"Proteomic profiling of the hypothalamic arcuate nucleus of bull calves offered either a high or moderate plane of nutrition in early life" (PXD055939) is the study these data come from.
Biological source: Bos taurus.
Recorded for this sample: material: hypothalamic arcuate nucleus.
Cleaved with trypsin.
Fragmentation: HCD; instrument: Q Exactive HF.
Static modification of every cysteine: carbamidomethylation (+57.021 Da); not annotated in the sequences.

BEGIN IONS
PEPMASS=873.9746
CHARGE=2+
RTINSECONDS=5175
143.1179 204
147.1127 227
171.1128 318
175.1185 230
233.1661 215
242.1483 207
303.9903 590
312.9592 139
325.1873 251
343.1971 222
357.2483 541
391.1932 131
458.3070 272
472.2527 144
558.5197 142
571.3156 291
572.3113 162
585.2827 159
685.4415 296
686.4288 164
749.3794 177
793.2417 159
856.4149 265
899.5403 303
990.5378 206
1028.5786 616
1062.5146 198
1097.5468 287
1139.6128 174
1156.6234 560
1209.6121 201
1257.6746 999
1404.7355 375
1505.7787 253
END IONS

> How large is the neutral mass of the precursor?
1745.935 Da, i.e. (m/z − 1.00728) × 2.

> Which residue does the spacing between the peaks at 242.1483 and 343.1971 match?
The difference is 101.0488, which corresponds to threonine (T), residue mass 101.0477.

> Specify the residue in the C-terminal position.
Arginine, i.e. R.

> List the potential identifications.
AVATFTQEDVNLGLIR [confident]

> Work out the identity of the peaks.
a2 (143.1179); b2 (171.1128); y1 (175.1185); b3 (242.1483); b4-H2O (325.1873); b4 (343.1971); y4 (458.3070); b5-H2O (472.2527); y6 (685.4415); y8 (899.5403); y9 (1028.5786); b10 (1062.5146); y10-NH3 (1139.6128); y10 (1156.6234); y11 (1257.6746); y12 (1404.7355); y13 (1505.7787)

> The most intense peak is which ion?
The peak at m/z 1257.6746 is assigned to y11, which represents the last 11 residues (TQEDVNLGLIR), charge 1+.

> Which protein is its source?
Fraser extracellular matrix complex subunit 1 (FRAS1, F1N740), residues 2499 to 2514.